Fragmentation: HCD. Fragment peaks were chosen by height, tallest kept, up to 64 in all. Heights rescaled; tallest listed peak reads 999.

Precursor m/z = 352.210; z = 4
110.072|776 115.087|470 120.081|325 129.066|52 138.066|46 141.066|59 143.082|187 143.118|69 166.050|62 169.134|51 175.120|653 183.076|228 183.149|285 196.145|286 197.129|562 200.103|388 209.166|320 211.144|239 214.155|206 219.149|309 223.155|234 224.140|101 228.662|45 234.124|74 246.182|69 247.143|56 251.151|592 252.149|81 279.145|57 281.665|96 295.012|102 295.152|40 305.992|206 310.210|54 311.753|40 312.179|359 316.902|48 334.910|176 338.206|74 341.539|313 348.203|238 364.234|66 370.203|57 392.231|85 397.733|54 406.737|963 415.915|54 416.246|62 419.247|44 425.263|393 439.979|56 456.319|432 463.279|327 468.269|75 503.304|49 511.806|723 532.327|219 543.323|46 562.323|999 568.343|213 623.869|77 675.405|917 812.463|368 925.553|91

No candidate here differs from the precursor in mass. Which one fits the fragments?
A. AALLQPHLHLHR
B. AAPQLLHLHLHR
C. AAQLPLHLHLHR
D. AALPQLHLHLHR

It's C: AAQLPLHLHLHR.

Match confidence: high, 99%
Ions assigned: 175.120 is y1, 312.179 is y2, 425.263 is y3, 562.323 is y4, 281.665 is y4++, 675.405 is y5, 338.206 is y5++, 812.463 is y6, 406.737 is y6++, 925.553 is y7, 463.279 is y7++, 511.806 is y8++, 341.539 is y8+++, 568.343 is y9++, 143.082 is b2, 295.152 is y2-NH3, 623.869 is y10-NH3++, 115.087 is a2, 183.149 is int(LP-CO), 200.103 is int(AQ), 211.144 is int(LP), 223.155 is int(LH-CO), 251.151 is int(LH), 348.203 is int(PLH), 364.234 is int(LHL), 110.072 is immonium H